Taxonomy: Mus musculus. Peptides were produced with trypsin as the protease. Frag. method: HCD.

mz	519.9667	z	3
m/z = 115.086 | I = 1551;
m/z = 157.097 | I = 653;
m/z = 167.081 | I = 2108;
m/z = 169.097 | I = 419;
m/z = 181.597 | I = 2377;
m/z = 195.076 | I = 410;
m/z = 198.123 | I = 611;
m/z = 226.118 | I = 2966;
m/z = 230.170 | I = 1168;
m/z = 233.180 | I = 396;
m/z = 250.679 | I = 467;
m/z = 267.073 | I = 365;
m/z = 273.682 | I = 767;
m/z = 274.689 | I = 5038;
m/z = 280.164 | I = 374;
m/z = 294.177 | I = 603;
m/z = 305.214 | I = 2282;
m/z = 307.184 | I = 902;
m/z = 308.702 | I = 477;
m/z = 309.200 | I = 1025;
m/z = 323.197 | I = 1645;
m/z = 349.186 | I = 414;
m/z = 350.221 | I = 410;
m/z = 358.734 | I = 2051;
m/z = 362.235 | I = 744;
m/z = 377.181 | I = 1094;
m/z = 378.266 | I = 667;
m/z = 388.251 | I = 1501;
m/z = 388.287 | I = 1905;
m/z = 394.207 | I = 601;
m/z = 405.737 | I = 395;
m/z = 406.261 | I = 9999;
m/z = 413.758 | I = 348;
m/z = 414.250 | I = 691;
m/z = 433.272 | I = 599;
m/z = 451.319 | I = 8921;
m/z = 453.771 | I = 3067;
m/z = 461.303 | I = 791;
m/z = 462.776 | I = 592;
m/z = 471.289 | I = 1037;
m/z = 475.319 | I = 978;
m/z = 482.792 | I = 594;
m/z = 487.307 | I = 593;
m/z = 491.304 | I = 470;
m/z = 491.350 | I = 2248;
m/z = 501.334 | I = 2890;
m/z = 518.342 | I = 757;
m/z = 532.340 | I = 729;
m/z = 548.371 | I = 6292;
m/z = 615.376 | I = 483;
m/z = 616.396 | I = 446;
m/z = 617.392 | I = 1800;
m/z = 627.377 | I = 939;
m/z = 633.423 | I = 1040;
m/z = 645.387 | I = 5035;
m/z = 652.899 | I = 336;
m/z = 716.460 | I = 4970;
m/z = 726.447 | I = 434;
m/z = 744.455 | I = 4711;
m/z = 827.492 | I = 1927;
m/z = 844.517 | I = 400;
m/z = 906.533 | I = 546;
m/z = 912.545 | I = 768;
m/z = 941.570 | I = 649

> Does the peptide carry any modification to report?
Reportable modification: yes; a TMTpro tag on the N-terminus, phosphorylation on S6 and a TMTpro tag on K8.

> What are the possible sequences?
(tmtpro)-TLPQVS(ph)PK(tmtpro)
Chance of being right: 0.99
Other possibilities: -

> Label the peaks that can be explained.
internal PQ-CO	198.12
internal PQ	226.12
internal VS(ph)	267.07
y2++	274.69
whole tag	305.21
y3-H3PO4++	309.20
y3-H2O++	349.19
y4-H3PO4++	358.73
a1+	378.27
b1+	406.26
y1+	451.32
y6-H3PO4++	471.29
p-H3PO4+++	487.31
a2+	491.35
b2-H2O+	501.33
y2+	548.37
b3+	616.40
y3-H3PO4+	617.39
y4-H3PO4+	716.46
b4-H2O+	726.45
b4+	744.46
y5-H3PO4+	844.52
b6-H3PO4+	912.55
y6-H3PO4+	941.57

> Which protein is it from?
Synaptopodin 2-like protein (Synpo2l, Q8BWB1), residues 694 to 701.

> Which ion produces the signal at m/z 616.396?
The peak at m/z 616.396 is assigned to b3+, which represents the first 3 residues (TLP), charge 1+.

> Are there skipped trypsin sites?
Zero missed sites.

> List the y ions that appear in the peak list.
y1 and y2.